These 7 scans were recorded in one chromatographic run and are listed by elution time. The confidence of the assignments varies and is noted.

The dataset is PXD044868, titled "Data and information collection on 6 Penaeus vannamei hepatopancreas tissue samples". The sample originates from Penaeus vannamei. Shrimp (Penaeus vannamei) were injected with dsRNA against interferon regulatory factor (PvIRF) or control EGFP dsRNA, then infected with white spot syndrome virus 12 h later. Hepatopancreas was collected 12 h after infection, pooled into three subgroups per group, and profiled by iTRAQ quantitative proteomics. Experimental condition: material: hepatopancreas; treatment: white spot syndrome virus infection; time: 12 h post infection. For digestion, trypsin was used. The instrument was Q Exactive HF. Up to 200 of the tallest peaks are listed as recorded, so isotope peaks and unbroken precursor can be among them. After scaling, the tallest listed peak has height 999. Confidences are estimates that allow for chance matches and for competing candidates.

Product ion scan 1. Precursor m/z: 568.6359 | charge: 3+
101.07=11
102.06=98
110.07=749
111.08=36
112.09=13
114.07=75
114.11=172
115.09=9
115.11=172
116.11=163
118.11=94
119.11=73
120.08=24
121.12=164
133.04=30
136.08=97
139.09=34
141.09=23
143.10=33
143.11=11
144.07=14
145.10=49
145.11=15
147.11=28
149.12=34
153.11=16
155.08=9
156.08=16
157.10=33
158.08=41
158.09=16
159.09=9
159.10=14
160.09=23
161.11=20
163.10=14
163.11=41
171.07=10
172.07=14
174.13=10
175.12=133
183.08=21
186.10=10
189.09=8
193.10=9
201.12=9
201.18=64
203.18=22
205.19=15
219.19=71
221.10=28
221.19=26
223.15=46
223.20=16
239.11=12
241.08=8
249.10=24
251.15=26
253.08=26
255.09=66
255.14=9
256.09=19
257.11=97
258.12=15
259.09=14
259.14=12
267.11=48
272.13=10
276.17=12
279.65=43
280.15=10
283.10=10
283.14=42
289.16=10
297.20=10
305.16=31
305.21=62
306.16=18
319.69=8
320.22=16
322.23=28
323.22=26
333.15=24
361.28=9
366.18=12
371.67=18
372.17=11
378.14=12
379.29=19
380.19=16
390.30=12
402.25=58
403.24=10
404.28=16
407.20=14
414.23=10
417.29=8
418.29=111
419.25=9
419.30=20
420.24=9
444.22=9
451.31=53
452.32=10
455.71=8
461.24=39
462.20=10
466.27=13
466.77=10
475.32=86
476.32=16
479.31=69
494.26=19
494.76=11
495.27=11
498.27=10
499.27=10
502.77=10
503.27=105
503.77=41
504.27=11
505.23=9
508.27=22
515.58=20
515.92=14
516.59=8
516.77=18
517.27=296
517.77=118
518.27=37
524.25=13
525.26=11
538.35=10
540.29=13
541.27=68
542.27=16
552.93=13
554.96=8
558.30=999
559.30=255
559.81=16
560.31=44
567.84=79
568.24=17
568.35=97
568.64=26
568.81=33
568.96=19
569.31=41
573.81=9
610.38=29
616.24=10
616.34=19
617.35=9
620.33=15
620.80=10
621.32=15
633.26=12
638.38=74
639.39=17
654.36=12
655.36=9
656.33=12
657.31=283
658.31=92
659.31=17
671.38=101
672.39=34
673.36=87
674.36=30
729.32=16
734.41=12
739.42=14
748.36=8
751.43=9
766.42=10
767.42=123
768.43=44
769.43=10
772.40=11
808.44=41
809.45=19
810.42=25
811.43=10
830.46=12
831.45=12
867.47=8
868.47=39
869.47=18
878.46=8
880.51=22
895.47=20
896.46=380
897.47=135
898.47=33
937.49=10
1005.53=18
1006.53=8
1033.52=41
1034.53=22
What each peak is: 558.30 y5, 110.07 Imm-H, 896.46 b5, 517.27 b6^2, 559.30 y5+i, 114.11 tag reporter, 115.11 tag reporter, 121.12 tag reporter, 116.11 tag reporter, 897.47 b5+i, 175.12 y1, 767.42 b4, 517.77 b6^2+i, 418.29 b1, 671.38 y6, 102.06 Imm-E, 136.08 Imm-Y, 118.11 tag reporter, 475.32 b2, 638.38 b3, 119.11 tag reporter, 541.27 y5-NH3, 267.11 int. EH, 223.15 int. HI-CO, 768.43 b4+i, 560.31 y5+2i, 279.65 y5^2, 283.14 int. PGQ, 1033.52 b6, 808.44 y7, 868.47 a5, 461.24 y4, 518.27 b6^2+2i, 111.08 Imm-H+i, 672.39 y6+i, 898.47 b5+2i, 610.38 a3, 251.15 int. HI, 249.10 int. EH-H2O, 508.27 b6-H2O^2, 1034.53 b6+i, 809.45 y7+i, 869.47 a5+i, 1005.53 a6, 476.32 b2+i, 158.09 y1-NH3, 380.19 int. EHI, 542.27 y5-NH3+i, 739.42 a4, 259.09 int. EE, 540.29 y5-H2O, 112.09 Imm-R-NH3, 259.14 y2-NH3, 239.11 int. EH-CO, 390.30 a1, 276.17 y2, 654.36 y6-NH3, 101.07 Imm-Q, 280.15 y5^2+i, 769.43 b4+2i, 937.49 y8, 655.36 y6-NH3+i, 444.22 y4-NH3, 155.08 int. PG, 573.81 b7^2, 878.46 b5-H2O, 1006.53 a6+i, 241.08 int. EE-H2O
Candidate: [+304.2054]-LGYEEHIPGQTR
Conf.: 99%
Bonds covered: 10 of 11; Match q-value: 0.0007; Source protein: Clu domain-containing protein (C7M84_025309, A0A3R7MN88); Observed mass: 1702.886 Da; Order not shown by the fragments: G9-Q10

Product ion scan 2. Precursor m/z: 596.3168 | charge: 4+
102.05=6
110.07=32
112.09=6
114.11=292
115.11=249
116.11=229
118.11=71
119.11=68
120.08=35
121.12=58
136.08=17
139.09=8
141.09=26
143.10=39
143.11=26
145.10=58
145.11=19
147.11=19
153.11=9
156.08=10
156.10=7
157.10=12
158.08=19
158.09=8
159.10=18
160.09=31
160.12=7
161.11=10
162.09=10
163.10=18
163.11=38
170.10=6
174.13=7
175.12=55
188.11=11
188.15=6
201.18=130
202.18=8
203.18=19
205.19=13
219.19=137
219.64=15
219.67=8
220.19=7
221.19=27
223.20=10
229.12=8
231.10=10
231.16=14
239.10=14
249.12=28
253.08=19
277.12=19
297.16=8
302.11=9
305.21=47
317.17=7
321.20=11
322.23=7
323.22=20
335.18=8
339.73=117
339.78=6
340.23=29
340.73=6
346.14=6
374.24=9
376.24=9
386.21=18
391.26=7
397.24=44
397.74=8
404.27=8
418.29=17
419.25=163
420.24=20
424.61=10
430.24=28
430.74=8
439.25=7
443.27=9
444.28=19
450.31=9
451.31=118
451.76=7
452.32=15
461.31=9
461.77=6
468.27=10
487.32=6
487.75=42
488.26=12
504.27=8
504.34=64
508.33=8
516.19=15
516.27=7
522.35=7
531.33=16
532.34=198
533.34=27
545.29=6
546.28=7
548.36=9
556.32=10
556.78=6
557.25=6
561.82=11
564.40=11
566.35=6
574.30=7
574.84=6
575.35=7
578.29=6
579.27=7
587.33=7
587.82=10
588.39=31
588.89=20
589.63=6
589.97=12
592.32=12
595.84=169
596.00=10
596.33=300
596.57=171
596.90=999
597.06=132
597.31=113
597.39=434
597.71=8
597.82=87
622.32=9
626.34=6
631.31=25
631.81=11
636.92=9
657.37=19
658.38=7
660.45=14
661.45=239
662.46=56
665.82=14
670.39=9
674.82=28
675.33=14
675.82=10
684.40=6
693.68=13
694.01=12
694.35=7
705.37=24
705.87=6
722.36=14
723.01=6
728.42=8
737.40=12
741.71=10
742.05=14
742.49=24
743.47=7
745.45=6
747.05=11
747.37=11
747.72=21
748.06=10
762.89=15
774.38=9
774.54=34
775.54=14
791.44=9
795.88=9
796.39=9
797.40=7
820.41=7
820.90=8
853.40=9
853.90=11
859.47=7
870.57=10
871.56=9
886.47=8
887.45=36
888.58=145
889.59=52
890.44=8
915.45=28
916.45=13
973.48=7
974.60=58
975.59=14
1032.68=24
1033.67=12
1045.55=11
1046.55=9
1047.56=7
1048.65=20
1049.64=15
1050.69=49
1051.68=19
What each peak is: 114.11 tag reporter, 115.11 tag reporter, 116.11 tag reporter, 339.73 y3^2, 118.11 tag reporter, 119.11 tag reporter, 121.12 tag reporter, 175.12 y1, 305.21 intact tag, 487.75 b5^2, 340.23 y3^2+i, 674.82 b9^2, 430.24 b4^2, 631.31 b8^2, 665.82 b9-H2O^2, 722.36 b10-H2O^2, 231.16 b1^2, 675.33 b9^2+i, 631.81 b8^2+i, 675.82 b9^2+2i, 461.31 b1, 622.32 b8-H2O^2, 796.39 b11^2+i, 795.88 b11^2, 430.74 b4^2+i, 158.09 y1-NH3, 516.27 b6^2, 859.47 b4, 102.05 Imm-E, 112.09 Imm-R-NH3, 340.73 y3^2+2i
Candidate: [+304.2054]-RPWDDGTESLENAK[+304.2054]R
Conf.: 90%
Bonds covered: 9 of 14; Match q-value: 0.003; Source protein: Xylose isomerase (C7M84_007987, A0A3R7PJ76); Observed mass: 2381.238 Da; Order not shown by the fragments: P2-D4, T7-E8, L10-E11, A13-K14

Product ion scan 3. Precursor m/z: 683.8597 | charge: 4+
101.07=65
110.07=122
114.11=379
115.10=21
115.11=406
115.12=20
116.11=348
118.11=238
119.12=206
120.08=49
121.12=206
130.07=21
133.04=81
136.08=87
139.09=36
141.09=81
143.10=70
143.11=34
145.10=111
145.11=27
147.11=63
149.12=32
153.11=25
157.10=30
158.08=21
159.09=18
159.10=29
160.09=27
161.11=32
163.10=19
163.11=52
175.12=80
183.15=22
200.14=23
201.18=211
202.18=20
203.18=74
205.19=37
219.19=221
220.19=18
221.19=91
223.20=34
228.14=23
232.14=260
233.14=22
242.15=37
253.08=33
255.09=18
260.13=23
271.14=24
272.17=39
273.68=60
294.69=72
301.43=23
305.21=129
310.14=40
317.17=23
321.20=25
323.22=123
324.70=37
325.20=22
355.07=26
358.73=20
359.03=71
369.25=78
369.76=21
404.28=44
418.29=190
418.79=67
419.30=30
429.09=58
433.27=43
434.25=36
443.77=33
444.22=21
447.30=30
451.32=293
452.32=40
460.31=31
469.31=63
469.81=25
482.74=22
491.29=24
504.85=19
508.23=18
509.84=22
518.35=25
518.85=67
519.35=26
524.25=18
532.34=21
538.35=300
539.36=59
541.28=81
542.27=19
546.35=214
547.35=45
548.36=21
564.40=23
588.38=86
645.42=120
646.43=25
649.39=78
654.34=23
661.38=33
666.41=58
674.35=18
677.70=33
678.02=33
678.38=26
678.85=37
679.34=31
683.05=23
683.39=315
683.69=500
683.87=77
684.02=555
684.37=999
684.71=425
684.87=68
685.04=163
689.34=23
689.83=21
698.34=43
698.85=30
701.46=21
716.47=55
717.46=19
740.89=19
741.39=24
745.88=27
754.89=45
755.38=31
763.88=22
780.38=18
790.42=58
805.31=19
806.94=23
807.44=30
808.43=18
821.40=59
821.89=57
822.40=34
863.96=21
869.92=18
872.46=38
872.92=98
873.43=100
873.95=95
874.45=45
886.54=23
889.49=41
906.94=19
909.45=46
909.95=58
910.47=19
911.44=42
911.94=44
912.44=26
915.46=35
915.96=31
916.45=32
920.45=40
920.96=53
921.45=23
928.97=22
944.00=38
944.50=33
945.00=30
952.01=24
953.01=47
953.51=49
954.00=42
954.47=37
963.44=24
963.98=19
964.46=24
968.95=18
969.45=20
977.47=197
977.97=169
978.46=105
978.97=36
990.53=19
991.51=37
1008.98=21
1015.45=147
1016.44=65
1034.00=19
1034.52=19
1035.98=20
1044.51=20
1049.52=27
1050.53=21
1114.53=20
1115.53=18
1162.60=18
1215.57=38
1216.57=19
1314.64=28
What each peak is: 115.11 tag reporter, 114.11 tag reporter, 116.11 tag reporter, 538.35 y2, 451.32 y1, 118.11 tag reporter, 546.35 b2, 119.12 tag reporter, 121.12 tag reporter, 977.47 b14^2, 418.29 b1, 977.97 b14^2+i, 645.42 b3, 978.46 b14^2+2i, 136.08 Imm-Y, 133.04 Imm-C(cam), 649.39 y3-NH3, 101.07 Imm-Q, 821.40 b11^2, 539.36 y2+i, 666.41 y3, 821.89 b11^2+i, 716.47 b4, 920.96 b13^2+i, 754.89 b10-H2O^2, 911.94 b13-H2O^2+i, 911.44 b13-H2O^2, 452.32 y1+i, 920.45 b13^2, 991.51 b6, 324.70 y3-H2O^2, 978.97 b14^2+3i, 822.40 b11^2+2i, 755.38 b10-H2O^2+i, 807.44 y11^2+i, 419.30 b1+i, 912.44 b13-H2O^2+2i, 518.35 a2, 646.43 b3+i, 806.94 y11^2, 325.20 y3-NH3^2, 763.88 b10^2, 928.97 y13^2, 1008.98 y14^2, 115.12 tag reporter, 1044.51 y15^2, 1035.98 y15-NH3^2, 969.45 b14-NH3^2+i, 1034.00 b15^2, 869.92 b12^2, 968.95 b14-NH3^2
Candidate: [+304.2054]-LQVAC[+57.0215]DESYRDPTNLQSK[+304.2054]
Conf.: 99%
Bonds covered: 15 of 17; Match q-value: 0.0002; Observed mass: 2731.410 Da; Order not shown by the fragments: S8-R10
Probable second peptide in the scan: [+304.2054]-WSDRDGLSSSLPPDGR (3+, m/z 683.68): 175.12 y1, 232.14 y2, 444.22 y4, 541.28 y5, 741.39 y7, 915.46 y9

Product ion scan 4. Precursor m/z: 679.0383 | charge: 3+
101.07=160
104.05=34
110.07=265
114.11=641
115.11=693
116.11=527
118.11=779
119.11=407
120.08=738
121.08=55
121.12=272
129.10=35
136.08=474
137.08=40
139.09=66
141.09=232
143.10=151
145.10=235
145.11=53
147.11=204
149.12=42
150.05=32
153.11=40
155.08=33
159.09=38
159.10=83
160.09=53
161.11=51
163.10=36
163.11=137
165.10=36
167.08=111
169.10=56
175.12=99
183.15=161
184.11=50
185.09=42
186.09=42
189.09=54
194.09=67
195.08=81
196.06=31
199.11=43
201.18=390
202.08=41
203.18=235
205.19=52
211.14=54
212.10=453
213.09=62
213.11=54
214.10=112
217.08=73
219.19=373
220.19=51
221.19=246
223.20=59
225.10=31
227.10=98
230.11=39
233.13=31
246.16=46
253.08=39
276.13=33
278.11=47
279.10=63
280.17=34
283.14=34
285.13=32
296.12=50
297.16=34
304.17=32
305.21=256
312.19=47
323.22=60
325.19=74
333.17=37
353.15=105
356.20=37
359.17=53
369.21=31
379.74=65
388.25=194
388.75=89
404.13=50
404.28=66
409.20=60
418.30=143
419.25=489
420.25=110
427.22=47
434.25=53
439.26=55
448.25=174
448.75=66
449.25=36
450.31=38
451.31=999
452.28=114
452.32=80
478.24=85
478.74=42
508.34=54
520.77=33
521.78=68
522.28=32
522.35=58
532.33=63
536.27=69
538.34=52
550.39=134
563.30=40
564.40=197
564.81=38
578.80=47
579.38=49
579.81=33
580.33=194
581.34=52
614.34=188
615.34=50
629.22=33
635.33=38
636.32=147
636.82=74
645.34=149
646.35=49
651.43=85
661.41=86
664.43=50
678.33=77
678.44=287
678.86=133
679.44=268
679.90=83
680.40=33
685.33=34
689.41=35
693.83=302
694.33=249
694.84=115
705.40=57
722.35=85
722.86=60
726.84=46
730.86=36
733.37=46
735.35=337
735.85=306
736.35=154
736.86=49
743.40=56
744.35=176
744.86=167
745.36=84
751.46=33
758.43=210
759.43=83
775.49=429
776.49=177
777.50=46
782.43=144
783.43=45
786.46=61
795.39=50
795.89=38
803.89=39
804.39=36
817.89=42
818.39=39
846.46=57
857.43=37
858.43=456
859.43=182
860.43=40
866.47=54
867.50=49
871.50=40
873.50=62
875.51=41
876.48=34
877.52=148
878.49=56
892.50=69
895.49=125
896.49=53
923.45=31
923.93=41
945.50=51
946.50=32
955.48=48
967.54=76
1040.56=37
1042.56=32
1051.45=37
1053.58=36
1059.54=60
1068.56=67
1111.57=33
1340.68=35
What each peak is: 451.31 y1, 118.11 tag reporter, 115.11 tag reporter, 114.11 tag reporter, 116.11 tag reporter, 136.08 Imm-Y, 858.43 b4, 119.11 tag reporter, 121.12 tag reporter, 580.33 b2, 859.43 b4+i, 101.07 Imm-Q, 550.39 y2, 452.28 b1, 452.32 y1+i, 967.54 y6, 1068.56 b6, 743.40 b3, 866.47 y5, 581.34 b2+i, 664.43 y3, 955.48 b5, 312.19 int. PIT, 427.22 int. DPIT, 563.30 b2-NH3, 137.08 Imm-Y+i, 860.43 b4+2i, 1040.56 a6, 751.46 y4
Candidate: [+304.2054]-FQYDPITDSNVK[+304.2054]
Conf.: 99%
Bonds covered: 11 of 11; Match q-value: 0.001; Source protein: Ubiquitin carboxyl-terminal hydrolase 7 (C7M84_001656, A0A3R7ML36); Observed mass: 2034.093 Da; Order not shown by the fragments: none

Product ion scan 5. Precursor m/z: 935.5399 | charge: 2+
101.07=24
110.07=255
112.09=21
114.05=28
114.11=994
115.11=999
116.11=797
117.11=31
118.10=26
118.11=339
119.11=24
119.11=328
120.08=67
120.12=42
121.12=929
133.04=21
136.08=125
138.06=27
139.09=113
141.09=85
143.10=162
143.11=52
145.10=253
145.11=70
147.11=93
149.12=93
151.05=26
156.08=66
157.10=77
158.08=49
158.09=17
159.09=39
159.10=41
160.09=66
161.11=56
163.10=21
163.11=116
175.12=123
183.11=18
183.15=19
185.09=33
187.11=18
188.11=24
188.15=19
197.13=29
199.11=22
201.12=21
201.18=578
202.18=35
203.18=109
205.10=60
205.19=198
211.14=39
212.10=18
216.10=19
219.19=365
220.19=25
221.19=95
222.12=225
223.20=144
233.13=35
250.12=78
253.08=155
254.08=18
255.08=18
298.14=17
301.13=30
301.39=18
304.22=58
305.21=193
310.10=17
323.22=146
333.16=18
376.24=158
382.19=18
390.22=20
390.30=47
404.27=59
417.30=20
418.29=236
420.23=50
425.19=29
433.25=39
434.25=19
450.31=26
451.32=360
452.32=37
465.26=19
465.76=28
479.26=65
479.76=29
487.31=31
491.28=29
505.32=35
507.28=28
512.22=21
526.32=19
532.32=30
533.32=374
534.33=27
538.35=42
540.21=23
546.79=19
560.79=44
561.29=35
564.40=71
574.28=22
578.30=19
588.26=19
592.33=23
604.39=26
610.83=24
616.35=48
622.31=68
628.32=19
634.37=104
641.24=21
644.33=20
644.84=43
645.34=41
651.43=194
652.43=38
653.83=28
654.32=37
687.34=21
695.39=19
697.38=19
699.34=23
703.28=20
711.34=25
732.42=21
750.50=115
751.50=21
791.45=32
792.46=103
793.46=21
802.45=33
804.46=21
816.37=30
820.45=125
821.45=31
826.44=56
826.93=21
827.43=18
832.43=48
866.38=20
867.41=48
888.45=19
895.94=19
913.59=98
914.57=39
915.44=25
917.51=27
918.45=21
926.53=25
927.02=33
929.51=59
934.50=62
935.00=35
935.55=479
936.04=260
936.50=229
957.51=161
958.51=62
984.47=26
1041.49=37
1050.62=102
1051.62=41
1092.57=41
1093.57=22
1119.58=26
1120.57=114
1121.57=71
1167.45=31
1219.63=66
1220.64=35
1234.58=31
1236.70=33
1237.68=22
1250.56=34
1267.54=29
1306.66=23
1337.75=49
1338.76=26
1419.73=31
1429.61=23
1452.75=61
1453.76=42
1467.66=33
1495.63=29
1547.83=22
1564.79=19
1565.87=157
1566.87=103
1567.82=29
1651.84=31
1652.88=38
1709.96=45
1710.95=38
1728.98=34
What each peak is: 115.11 tag reporter, 114.11 tag reporter, 121.12 tag reporter, 116.11 tag reporter, 533.32 b2, 451.32 y1, 118.11 tag reporter, 119.11 tag reporter, 110.07 Imm-H, 418.29 b1, 651.43 y3, 957.51 b5, 820.45 b4, 136.08 Imm-Y, 750.50 y4, 1120.57 b6, 634.37 b3, 792.46 a4, 1050.62 y6, 564.40 y2, 1121.57 b6+i, 1219.63 b7, 479.26 b5^2, 958.51 b5+i, 929.51 a5, 1337.75 y8, 616.35 b3-H2O, 390.30 a1, 560.79 b6^2, 644.84 b8-H2O^2, 120.12 tag reporter, 645.34 b8-H2O^2+i, 1092.57 a6, 1051.62 y6+i, 159.09 Imm-W, 652.43 y3+i, 452.32 y1+i, 561.29 b6^2+i, 1220.64 b7+i, 505.32 a2, 927.02 p-NH3^2, 1236.70 y7, 117.11 tag reporter, 821.45 b4+i, 425.19 int. TWH, 479.76 b5^2+i, 653.83 b8^2, 118.10 tag reporter, 1338.76 y8+i, 926.53 p-H2O^2, 119.11 tag reporter, 540.21 int. DTWH, 1306.66 b8, 1093.57 a6+i, 793.46 a4+i, 751.50 y4+i, 588.26 int. TWHY
Candidate: [+304.2054]-IDTWHYVSLK[+304.2054]
Conf.: 99%
Bonds covered: 9 of 9; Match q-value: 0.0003; Observed mass: 1869.065 Da; Order not shown by the fragments: none

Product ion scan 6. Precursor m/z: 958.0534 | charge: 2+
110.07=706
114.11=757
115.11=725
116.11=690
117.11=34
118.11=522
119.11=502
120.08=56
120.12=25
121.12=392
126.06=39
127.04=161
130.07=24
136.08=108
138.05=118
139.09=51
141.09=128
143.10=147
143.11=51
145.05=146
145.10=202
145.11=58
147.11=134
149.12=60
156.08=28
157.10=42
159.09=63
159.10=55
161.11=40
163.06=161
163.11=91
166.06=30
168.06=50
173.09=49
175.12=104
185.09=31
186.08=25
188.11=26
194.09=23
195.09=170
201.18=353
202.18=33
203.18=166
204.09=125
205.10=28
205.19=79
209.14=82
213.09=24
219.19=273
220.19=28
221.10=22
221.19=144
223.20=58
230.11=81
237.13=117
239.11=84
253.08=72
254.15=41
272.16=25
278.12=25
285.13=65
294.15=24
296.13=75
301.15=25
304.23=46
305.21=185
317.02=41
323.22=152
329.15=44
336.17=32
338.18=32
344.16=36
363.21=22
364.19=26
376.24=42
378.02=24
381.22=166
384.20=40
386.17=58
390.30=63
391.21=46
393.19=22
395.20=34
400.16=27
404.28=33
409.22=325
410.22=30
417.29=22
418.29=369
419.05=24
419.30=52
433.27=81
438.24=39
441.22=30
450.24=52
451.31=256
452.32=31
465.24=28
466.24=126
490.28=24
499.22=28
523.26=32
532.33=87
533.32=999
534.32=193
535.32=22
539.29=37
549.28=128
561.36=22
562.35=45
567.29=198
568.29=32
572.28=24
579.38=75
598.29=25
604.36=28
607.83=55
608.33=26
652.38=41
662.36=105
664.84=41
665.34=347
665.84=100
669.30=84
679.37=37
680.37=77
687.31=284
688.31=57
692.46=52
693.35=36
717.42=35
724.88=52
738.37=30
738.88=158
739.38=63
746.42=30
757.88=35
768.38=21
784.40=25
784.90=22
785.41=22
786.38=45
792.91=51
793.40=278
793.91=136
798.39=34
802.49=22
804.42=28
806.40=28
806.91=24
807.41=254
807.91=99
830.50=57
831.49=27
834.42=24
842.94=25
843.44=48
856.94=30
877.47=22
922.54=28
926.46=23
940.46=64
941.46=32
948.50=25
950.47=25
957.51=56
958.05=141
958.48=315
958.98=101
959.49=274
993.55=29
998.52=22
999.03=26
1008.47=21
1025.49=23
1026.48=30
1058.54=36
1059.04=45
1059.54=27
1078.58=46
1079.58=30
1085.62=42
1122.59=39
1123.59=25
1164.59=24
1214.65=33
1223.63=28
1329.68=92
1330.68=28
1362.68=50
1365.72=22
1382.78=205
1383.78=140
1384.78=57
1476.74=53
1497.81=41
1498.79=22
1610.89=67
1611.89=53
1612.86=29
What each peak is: 533.32 b2, 114.11 tag reporter, 115.11 tag reporter, 116.11 tag reporter, 118.11 tag reporter, 119.11 tag reporter, 121.12 tag reporter, 418.29 b1, 451.31 y1, 1382.78 y9, 534.32 b2+i, 958.05 p^2, 1383.78 y9+i, 136.08 Imm-Y, 579.38 y2, 390.30 a1, 830.50 b5, 1384.78 y9+2i, 419.30 b1+i, 692.46 y3, 562.35 y2-NH3, 1085.62 y6, 1497.81 y10, 1122.59 b7, 717.42 b4, 117.11 tag reporter, 452.32 y1+i, 993.55 b6, 922.54 y5, 1223.63 b8, 1123.59 b7+i, 120.12 tag reporter, 535.32 b2+2i
Candidate: [+304.2054]-LDPSIYETLQK[+304.2054]
Conf.: 99%
Bonds covered: 9 of 10; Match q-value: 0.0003; Observed mass: 1914.092 Da; Order not shown by the fragments: P3-S4

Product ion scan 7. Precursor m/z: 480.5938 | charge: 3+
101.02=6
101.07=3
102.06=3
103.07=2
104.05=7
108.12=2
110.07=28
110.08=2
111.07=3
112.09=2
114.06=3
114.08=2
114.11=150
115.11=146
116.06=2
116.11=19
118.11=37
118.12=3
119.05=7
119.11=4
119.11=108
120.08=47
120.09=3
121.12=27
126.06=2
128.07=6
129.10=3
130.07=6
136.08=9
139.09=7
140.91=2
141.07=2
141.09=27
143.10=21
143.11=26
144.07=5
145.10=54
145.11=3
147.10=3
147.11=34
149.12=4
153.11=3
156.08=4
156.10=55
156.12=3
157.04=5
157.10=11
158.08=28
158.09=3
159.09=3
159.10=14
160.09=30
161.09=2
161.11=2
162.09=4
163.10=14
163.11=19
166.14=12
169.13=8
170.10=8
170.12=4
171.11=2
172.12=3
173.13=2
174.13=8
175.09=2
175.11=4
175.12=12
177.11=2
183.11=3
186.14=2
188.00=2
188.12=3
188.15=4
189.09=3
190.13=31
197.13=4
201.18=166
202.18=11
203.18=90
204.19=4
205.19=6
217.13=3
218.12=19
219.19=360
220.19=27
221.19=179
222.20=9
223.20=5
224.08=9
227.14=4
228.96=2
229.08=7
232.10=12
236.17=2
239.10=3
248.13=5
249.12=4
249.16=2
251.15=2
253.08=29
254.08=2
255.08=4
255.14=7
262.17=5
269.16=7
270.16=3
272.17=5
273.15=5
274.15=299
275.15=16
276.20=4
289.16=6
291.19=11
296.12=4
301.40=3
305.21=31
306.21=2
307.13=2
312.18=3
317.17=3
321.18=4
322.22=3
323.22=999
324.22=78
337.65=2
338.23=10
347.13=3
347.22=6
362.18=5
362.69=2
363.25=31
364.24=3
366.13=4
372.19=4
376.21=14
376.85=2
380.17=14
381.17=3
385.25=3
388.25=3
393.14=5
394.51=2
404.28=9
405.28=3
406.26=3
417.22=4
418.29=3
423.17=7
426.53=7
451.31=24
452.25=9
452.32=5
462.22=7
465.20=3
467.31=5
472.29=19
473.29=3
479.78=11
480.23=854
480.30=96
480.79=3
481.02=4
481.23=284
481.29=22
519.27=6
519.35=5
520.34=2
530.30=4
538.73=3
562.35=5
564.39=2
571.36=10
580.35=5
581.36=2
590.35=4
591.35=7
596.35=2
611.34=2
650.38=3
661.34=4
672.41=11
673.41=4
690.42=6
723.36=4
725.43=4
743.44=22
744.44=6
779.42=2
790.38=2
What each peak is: 114.11 tag reporter, 115.11 tag reporter, 119.11 tag reporter, 118.11 tag reporter, 121.12 tag reporter, 116.11 tag reporter, 175.12 y1, 104.05 Imm-M, 519.35 b2, 119.11 tag reporter, 661.34 y5, 417.22 y3, 530.30 y4, 102.06 Imm-E, 158.09 y1-NH3, 118.12 tag reporter, 101.07 Imm-Q, 406.26 b1, 650.38 b3, 790.38 y6, 779.42 b4, 520.34 b2+i, 112.09 Imm-R-NH3
Candidate: [+304.2054]-TLMEMINQR
Conf.: 60%
Also possible: none of these (prob. 40%)
Observed mass: 1438.760 Da